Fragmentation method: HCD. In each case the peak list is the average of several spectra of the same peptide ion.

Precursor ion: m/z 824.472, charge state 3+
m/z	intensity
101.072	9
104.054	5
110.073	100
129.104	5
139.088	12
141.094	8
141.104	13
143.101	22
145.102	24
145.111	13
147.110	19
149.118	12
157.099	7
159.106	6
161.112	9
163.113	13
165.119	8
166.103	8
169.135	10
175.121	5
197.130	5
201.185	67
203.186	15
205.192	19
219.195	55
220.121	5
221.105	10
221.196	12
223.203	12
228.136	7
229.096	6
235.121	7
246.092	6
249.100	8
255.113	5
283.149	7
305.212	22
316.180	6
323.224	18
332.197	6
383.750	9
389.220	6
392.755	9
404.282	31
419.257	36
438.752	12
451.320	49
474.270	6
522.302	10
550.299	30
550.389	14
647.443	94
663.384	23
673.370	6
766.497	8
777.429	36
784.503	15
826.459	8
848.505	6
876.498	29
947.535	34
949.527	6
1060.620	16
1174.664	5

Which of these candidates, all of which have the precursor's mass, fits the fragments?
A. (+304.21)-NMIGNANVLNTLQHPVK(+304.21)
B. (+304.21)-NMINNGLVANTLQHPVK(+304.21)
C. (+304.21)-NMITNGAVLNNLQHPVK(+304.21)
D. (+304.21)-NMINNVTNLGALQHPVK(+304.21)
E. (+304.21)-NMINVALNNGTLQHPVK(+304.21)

(+304.21)-NMINVALNNGTLQHPVK(+304.21), labeled E.

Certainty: very high, 99%
Peak labels: 101.072 = imm. Q; 104.054 = imm. M; 110.073 = imm. H; 169.135 = internal-PV-CO; 197.130 = internal-PV; 228.136 = internal-IN; 229.096 = internal-NN; 235.121 = internal-HP; 305.212 = whole tag; 392.755 = y4^2; 419.257 = b1; 451.320 = y1; 522.302 = a2; 550.299 = b2; 550.389 = y2; 647.443 = y3; 663.384 = b3; 766.497 = y4-H2O; 777.429 = b4; 784.503 = y4; 848.505 = a5; 876.498 = b5; 947.535 = b6; 1060.620 = b7; 1174.664 = b8